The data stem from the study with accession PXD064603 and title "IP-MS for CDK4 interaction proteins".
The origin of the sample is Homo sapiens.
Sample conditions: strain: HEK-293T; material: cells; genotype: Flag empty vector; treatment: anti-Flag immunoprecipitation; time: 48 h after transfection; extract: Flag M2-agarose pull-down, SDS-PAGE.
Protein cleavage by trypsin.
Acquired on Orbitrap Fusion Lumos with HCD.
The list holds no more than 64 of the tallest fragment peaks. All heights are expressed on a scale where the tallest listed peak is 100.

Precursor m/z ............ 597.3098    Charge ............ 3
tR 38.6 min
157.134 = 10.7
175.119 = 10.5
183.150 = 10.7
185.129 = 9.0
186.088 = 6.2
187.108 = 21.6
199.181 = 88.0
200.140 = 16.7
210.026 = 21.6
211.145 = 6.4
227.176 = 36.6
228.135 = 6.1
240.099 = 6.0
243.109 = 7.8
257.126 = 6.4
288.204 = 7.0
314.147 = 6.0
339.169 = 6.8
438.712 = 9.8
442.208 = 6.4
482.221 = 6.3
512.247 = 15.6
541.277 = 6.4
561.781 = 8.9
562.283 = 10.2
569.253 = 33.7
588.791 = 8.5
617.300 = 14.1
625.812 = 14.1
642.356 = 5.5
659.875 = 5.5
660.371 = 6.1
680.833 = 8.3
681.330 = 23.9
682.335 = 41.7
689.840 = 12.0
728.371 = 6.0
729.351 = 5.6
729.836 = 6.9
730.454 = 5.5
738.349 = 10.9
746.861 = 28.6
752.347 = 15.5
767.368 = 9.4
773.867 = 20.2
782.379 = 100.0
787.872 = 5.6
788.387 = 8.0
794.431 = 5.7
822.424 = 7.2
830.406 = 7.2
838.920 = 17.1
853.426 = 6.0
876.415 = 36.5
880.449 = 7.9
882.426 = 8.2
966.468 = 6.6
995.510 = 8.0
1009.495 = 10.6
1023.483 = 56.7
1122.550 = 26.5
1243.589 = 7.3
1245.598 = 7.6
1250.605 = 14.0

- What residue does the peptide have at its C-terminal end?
  Arginine (R).

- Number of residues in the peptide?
  It contains 14 residues.

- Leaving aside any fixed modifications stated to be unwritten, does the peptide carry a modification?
  Yes, it carries carbamidomethylation on H9 and carbamidomethylation on C12.

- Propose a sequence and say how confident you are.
  LLANQQVFH[+57.0215]ISC[+57.0215]FR, probability 90%

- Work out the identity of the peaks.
  782.38 = y12++ | 199.18 = a2 | 1023.48 = y7 | 682.34 = y5 | 227.18 = b2 | 876.42 = y6 | 569.25 = y4 | 746.86 = y11++ | 1122.55 = y8 | 681.33 = y10-NH3++ | 773.87 = y12-NH3++ | 838.92 = y13++ | 200.14 = int QV-CO | 512.25 = y7++ | 625.81 = y9++ | 617.30 = y9-NH3++ | 1250.61 = y9 | 689.84 = y10++ | 738.35 = y11-NH3++ | 157.13 = int LA-CO | 175.12 = y1 | 562.28 = y8++ 13C | 438.71 = y6++ | 185.13 = int LA | 561.78 = y8++ | 680.83 = y10-H2O++ | 243.11 = int NQ | 830.41 = y13-NH3++ | 442.21 = int ANQQ | 257.13 = int QQ | 482.22 = y3 | 186.09 = int AN | 228.14 = int QV | 314.15 = int ANQ

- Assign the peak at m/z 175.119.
  Assignment for m/z 175.119: y1, i.e. the last residue (R), charge 1+.